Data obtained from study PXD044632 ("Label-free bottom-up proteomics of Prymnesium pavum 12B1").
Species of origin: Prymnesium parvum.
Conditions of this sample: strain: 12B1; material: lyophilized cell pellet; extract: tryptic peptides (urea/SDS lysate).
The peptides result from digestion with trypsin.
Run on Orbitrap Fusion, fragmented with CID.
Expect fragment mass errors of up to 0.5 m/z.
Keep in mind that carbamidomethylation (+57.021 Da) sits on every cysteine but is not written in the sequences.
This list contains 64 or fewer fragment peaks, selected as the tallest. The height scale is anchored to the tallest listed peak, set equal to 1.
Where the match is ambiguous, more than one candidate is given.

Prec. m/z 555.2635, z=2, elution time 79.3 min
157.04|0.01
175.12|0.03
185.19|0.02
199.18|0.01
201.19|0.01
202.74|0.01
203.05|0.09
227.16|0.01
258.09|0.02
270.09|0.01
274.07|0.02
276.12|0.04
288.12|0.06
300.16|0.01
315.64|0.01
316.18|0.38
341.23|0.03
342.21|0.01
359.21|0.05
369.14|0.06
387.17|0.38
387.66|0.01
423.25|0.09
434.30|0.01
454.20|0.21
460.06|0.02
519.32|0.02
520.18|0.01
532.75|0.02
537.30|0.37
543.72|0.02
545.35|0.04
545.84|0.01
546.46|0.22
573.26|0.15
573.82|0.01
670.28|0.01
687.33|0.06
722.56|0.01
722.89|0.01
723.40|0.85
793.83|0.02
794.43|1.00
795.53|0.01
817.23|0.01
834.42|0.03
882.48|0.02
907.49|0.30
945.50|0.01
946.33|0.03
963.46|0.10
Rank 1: SDIAWNFEK, 0.99
Modifications: none
Explained intensity: 92%
Bonds covered: 7 of 8
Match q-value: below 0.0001
Protein match: Glutathione peroxidase (AB1Y20_021876, A0AB34JJK8)
Residues: 118-126
Observed mass: 1108.512 Da
Order not fixed by the main ion series: S1-D2
Identified fragments: 175.12 = a2; 203.05 = b2; 276.12 = y2; 288.12 = a3; 316.18 = b3; 359.21 = a4; 369.14 = b4-H2O; 387.17 = b4; 423.25 = y3; 454.20 = y7++; 519.32 = y4-H2O; 520.18 = y4-H2O iso1; 537.30 = y4; 545.35 = a5; 546.46 = p-H2O++; 573.26 = b5; 687.33 = b6; 723.40 = y5; 794.43 = y6; 795.53 = y6 iso1; 834.42 = b7; 907.49 = y7; 946.33 = b8-NH3; 963.46 = b8